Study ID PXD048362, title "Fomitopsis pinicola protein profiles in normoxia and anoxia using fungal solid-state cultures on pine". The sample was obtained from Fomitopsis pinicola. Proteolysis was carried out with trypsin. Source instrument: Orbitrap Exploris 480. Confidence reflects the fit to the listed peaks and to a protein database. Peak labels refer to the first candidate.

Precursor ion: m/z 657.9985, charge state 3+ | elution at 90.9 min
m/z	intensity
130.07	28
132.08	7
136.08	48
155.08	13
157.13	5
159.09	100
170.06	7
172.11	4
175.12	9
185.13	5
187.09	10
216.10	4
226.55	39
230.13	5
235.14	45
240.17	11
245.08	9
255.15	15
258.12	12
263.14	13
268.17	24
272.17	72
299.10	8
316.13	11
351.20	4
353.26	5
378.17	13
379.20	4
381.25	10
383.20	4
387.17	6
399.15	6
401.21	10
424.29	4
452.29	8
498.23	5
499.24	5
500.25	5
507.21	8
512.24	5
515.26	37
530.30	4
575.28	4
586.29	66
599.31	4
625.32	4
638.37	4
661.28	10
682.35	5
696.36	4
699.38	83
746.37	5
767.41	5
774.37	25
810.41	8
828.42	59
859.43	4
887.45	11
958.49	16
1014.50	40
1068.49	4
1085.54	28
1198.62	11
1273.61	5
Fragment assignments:
mz,ion
159.09,Imm-W
699.38,y6
272.17,y2
586.29,y5
828.42,y7
136.08,Imm-Y
235.14,a2
1014.50,y8
515.26,y4
1085.54,y9
774.37,b7
268.17,internal PGI
958.49,b9
255.15,y2-NH3
378.17,b3
155.08,internal PG
263.14,b2
258.12,internal AW
1198.62,y10
887.45,b8
316.13,internal WE
661.28,b6
381.25,internal PGIL
401.21,y3
245.08,internal DE
175.12,y1
507.21,b4
810.41,y7-H2O
452.29,internal PGILA
387.17,internal AWE
399.15,internal DEPG
230.13,internal AW-CO
1273.61,b11
500.25,internal LAWE
185.13,internal LA
682.35,y6-NH3
746.37,a7
157.13,internal LA-CO
498.23,y4-NH3
499.24,y8-NH3++
383.20,y3-H2O
638.37,internal PGILAW
Suggested sequence: YVDEPGILAWELANEPR [99%]
Modifications: none | Theoretical neutral mass: 1970.9738 Da | Precursor error: -0.1 ppm | Backbone bonds with an ion: 14 of 16 | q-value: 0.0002 | Source protein: mannan endo-1,4-beta-mannosidase (FOMPIDRAFT_126283, S8G3S2) | Position in protein: 176-192 | Order taken from the database: Y1-V2, P5-G6